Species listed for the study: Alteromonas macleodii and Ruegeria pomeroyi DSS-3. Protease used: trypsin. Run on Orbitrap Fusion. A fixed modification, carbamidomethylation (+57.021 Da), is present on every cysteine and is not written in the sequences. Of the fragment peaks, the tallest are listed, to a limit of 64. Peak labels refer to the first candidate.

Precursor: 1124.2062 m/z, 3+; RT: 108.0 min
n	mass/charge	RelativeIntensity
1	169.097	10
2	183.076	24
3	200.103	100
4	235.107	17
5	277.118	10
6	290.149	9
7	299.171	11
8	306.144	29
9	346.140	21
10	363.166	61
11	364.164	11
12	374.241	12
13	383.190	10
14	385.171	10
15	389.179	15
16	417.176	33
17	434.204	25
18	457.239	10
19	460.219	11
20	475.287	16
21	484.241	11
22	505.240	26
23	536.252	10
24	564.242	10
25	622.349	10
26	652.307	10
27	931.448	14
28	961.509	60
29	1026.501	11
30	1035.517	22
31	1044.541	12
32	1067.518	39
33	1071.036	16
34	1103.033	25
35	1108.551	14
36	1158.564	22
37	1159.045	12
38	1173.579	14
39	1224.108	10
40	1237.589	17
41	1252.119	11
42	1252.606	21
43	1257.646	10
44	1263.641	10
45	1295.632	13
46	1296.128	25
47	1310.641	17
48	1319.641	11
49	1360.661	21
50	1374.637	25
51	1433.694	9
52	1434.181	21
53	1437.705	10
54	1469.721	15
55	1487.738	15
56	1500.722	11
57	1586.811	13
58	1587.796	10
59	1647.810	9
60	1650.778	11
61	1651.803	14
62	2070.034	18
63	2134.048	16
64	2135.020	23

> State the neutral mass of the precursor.
Taking the proton mass 1.00728 off the m/z and then multiplying by 3 gives 3369.597 Da.

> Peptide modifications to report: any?
Yes. The peptide carries the following: oxidation on M22.

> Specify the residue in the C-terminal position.
Lysine, written K.

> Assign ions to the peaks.
169.10 is internal AP | 183.08 is b2-NH3 | 200.10 is b2 | 235.11 is internal YA | 277.12 is internal FE | 290.15 is internal AAF | 299.17 is internal GLQ | 306.14 is internal YAA | 346.14 is b3-NH3 | 363.17 is b3 | 374.24 is y3 | 385.17 is internal PASE | 417.18 is b4-NH3 | 434.20 is b4 | 475.29 is y4 | 484.24 is internal PASEV | 505.24 is b5 | 622.35 is y5 | 652.31 is b6 | 931.45 is y16-NH3++ | 961.51 is y9 | 1044.54 is y10-CH4SO | 1067.52 is b20++ | 1071.04 is y20-CH4SO++ | 1103.03 is y20++ | 1108.55 is y10 | 1158.56 is y21-NH3++ | 1237.59 is b12 | 1252.12 is y23++ | 1263.64 is y24-CH4SO++ | 1295.63 is y24++ | 1296.13 is y24++ 13C | 1310.64 is y12-CH4SO | 1374.64 is y12 | 1433.69 is y26++ | 1469.72 is y13-H2O | 1487.74 is y13 | 1650.78 is y14 | 2070.03 is y19-CH4SO | 2134.05 is b20

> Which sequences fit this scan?
  AQYAAFESGLQAPASEVYLHEM[Oxidation]PGGQFTNLK	very strong

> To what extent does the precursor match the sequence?
theoretical_mz=1124.2065; error=-0.2 ppm.

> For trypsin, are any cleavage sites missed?
No, none.

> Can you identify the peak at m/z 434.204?
The ion b4 accounts for m/z 434.204: the first 4 residues (AQYA), charge 1+.